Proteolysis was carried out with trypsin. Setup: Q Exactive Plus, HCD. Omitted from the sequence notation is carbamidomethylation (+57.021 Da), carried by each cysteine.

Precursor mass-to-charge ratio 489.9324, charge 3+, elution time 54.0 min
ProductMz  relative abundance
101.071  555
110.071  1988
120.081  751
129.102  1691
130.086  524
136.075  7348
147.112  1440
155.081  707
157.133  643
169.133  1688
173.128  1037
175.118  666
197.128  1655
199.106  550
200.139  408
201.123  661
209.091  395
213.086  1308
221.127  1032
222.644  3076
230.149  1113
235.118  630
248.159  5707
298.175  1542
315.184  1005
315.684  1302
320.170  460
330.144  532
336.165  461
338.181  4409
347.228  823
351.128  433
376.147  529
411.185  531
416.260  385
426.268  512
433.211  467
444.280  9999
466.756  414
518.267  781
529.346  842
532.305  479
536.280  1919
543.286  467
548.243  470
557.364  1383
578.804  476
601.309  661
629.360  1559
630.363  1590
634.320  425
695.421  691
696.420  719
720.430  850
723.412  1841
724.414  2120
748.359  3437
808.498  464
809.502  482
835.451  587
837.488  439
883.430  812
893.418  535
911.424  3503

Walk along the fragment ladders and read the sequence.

The 3+ precursor at m/z 489.9324 corresponds to a neutral mass of 1466.775 Da.

Start at 19.018 (water plus a proton) and follow the y series from the C-terminus:
y1 147.112: +128.094 = K
y2 248.159: +101.047 = T
y3 347.228: +99.069 = V
y4 444.280: +97.052 = P
y5 557.364: +113.084 = L/I
y6 720.430: +163.066 = Y
y7 835.451: +115.021 = D
Last y ion to whole peptide (MH+): 632.33 = a stretch of undetermined residues

With a proton (1.007) as the starting point, the b ladder from the N-terminus reads:
b2 201.123: +200.116 = a gap (could be L/I + S, or T + V, in either order)
b3 338.181: +137.058 = H
b5 536.280: +198.099 = a gap (could be P + T, in either order)
b7 748.359: +212.079 = a gap (could be D + P, in either order)
b8 911.424: +163.065 = Y

Joining the ladders at b 536.280 and y 835.451: 97.06 = P

Partial sequence: {200.116}H{198.099}PDYLPVTK. Each L may be isoleucine.

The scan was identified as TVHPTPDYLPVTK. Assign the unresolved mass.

The gap of 200.116 is TV, calculated 200.116.
The gap of 198.099 is PT, calculated 198.100.
The peptide's calculated mass is 1466.777 Da.

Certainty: 99%
Assignments:
110.07,H immonium
129.10,y(1)-H2O+
130.09,y(1)-NH3+
136.08,Y immonium
147.11,y(1)+
169.13,PV-CO internal
173.13,a(2)+
197.13,PV internal
199.11,PT internal
201.12,b(2)+
213.09,PD internal
222.64,y(4)++
230.15,y(2)-H2O+
235.12,HP internal
248.16,y(2)+
298.18,PVT internal
320.17,b(3)-H2O+
336.17,HPT internal
338.18,b(3)+
347.23,y(3)+
376.15,PDY internal
411.19,PTPD internal
426.27,y(4)-H2O+
444.28,y(4)+
466.76,y(8)++
518.27,b(5)-H2O+
536.28,b(5)+
557.36,y(5)+
720.43,y(6)+
748.36,b(7)+
835.45,y(7)+
883.43,a(8)+
893.42,b(8)-H2O+
911.42,b(8)+